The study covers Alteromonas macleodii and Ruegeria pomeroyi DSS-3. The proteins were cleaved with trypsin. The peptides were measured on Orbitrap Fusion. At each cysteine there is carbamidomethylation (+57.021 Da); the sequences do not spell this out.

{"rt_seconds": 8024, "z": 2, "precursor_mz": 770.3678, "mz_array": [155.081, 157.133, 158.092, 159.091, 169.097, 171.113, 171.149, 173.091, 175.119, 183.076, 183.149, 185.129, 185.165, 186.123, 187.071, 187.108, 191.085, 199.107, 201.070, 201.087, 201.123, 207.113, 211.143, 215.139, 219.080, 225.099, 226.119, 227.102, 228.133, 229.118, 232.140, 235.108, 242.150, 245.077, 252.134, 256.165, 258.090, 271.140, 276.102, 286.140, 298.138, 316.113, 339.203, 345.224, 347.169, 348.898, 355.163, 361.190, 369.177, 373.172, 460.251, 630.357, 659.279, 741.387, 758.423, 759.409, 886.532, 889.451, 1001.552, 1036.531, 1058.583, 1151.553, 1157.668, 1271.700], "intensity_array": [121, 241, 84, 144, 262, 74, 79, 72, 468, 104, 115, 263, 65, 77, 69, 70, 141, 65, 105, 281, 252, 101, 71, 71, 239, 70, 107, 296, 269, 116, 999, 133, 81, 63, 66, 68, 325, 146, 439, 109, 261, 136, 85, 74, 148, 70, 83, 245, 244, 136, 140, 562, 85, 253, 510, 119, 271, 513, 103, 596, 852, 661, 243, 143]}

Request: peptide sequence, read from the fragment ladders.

The 2+ precursor at m/z 770.3678 corresponds to a neutral mass of 1538.721 Da.

Start at 19.018 (water plus a proton) and follow the y series from the C-terminus:
y1 175.119: +156.101 = R
y2 232.140: +57.021 = G
y3 347.169: +115.029 = D
y4 460.251: +113.082 = L/I
y6 630.357: +170.106 = a mass that would fit A + V, or G + L/I
y7 758.423: +128.066 = Q
y8 889.451: +131.028 = M
y9 1036.531: +147.080 = F
y10 1151.553: +115.022 = D
Last y ion to MH+: 388.18 = residues not identified by this step

b series (read from the N-terminus; start 1.007, a proton):
b2 219.080: +218.073 = a mass that would fit A + M(+15.99), or M + S
b3 276.102: +57.022 = G

b 276.102 plus y 1151.553 differs from the neutral mass plus two protons by 113.08 = L/I

Combined: (218.073 Da)GLDFMQ(170.106 Da)LDGR. These steps give only the mass of each gap. Mass does not tell L from I, so L stands for either.

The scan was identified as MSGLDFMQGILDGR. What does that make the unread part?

Gap 218.073 -> MS (218.073)
Gap 170.106 -> GI (170.106)
Whole peptide: calculated 1538.722 Da, measured 1538.721.

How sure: very strong, 99%
Marked peaks:
  175.119 y1 +R
  232.140 y2 +G
  347.169 y3 +D
  460.251 y4 +L
  630.357 y6 +GI
  758.423 y7 +Q
  889.451 y8 +M
  1036.531 y9 +F
  1151.553 y10 +D
  219.080 b2 +MS
  276.102 b3 +G
  158.092 y1-NH3
  741.387 y7-NH3
  201.070 b2-H2O
  258.090 b3-H2O
  191.085 a2
  171.113 internal GL
  201.123 internal LD-CO
  229.118 internal LD
  286.140 internal GLD
  373.172 internal SGLD